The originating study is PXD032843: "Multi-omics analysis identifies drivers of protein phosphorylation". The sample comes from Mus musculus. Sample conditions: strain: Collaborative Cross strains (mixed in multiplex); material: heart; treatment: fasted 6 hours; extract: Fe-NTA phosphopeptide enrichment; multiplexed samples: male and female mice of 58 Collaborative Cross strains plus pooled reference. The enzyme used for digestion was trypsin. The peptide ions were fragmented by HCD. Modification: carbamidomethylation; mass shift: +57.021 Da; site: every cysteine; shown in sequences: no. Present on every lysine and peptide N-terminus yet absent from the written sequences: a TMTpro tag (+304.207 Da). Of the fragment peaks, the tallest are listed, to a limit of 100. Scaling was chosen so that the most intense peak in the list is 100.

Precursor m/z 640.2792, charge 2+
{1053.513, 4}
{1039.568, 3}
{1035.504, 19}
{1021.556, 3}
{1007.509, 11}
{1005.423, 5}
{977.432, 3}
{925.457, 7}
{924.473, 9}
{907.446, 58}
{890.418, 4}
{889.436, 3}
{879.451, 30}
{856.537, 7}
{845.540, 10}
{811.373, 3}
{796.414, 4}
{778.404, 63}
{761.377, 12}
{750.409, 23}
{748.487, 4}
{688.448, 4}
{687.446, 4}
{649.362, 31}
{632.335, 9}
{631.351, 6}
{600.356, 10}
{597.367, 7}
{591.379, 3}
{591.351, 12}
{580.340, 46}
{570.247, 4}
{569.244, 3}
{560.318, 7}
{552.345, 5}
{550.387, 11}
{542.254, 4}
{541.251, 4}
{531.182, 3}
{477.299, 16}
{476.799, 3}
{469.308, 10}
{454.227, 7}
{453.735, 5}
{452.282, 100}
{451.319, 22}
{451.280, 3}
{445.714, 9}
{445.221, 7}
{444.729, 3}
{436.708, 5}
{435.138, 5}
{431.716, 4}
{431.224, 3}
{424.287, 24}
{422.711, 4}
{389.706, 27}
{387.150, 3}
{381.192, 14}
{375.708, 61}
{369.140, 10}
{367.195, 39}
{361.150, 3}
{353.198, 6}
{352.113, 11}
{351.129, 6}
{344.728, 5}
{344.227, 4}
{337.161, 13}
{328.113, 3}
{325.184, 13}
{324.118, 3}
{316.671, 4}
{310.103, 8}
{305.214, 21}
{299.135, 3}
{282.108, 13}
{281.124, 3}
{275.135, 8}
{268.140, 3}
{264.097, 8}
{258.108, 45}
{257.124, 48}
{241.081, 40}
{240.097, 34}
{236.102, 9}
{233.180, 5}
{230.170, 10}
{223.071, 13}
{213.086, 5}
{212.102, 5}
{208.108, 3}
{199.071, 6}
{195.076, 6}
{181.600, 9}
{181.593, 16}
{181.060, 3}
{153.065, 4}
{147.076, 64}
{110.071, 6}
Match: FQS[Phospho]EEQQ - secure
PTMs: phosphorylation on S3
Matched intensity: 42%
Bond coverage: 4 of 6
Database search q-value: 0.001
Measured neutral mass: 1278.544 Da
Termini: one end was not made by the enzyme
Order taken from the database: S3-E5
Interpreted peaks:
147.076 → y(1)
275.135 → y(2)
452.282 → b(1)
580.340 → b(2)
1005.423 → b(5)
257.124 → y(2)-H2O
258.108 → y(2)-NH3
387.150 → y(3)-NH3
649.362 → b(3)-H3PO4
778.404 → b(4)-H3PO4
907.446 → b(5)-H3PO4
1035.504 → b(6)-H3PO4
424.287 → a(1)
552.345 → a(2)
977.432 → a(5)
305.214 → cleaved tag